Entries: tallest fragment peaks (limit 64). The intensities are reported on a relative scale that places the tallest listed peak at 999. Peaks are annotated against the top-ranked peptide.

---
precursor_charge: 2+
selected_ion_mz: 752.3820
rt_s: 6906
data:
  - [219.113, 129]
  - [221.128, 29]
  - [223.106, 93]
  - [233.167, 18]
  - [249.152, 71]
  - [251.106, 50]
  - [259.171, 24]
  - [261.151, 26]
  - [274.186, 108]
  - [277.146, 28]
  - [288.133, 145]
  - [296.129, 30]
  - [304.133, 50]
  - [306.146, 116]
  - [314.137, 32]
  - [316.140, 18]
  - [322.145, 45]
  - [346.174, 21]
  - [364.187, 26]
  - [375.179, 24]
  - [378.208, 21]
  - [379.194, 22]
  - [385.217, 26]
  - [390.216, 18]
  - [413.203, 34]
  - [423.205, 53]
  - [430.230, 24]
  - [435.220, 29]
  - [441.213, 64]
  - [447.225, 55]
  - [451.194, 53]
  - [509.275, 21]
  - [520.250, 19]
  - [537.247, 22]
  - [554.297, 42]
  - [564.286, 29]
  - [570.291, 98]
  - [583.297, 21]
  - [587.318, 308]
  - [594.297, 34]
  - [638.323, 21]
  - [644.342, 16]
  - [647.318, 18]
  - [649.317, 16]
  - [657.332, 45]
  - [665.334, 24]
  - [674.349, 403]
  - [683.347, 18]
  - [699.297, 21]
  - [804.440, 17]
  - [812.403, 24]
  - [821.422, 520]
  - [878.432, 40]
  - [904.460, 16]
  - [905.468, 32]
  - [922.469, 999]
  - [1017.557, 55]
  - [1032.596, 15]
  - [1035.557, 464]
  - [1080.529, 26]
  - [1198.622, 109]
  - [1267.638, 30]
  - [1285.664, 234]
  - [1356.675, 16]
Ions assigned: 274.186 y2 +VR, 587.318 y5 +PSE, 674.349 y6 +S, 821.422 y7 +F, 922.469 y8 +T, 1035.557 y9 +L, 1198.622 y10 +Y, 1285.664 y11 +S, 1356.675 y12 +A, 219.113 b2 +FA, 306.146 b3 +S, 683.347 b6 +YLT, 385.217 y3-18, 570.291 y5-17, 657.332 y6-17, 904.460 y8-18, 1017.557 y9-18, 509.275 y9-18^2, 1267.638 y11-18, 288.133 b3-18, 451.194 b4-18, 564.286 b5-18, 665.334 b6-18, 812.403 b7-18, 251.106 internal-SY, 304.133 internal-ASY-18, 314.137 internal-PSE, 322.145 internal-ASY, 364.187 internal-SYL, 378.208 internal-YLT, 413.203 internal-PSEV
Rank 1: FASYLTFSPSEVR (confidence 99%)
Mods: none | Chemical formula: C70H102N16O21 | Precursor mass error: +5.9 ppm | Explained intensity: 81% | Cleavages seen: 9 of 12 | Precursor neutral mass: 1502.749 Da | Residues the ladder does not order: P9-E11, V12-R13

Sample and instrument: Sample source (organism): Xenopus laevis. Experimental condition: material: chromatin immunoprecipitate from sperm nuclei replicated in egg extract; extract: formaldehyde cross-linked chromatin immunoprecipitation, in-gel tryptic digest. Enzyme: trypsin. Acquisition instrument: TripleTOF 4600.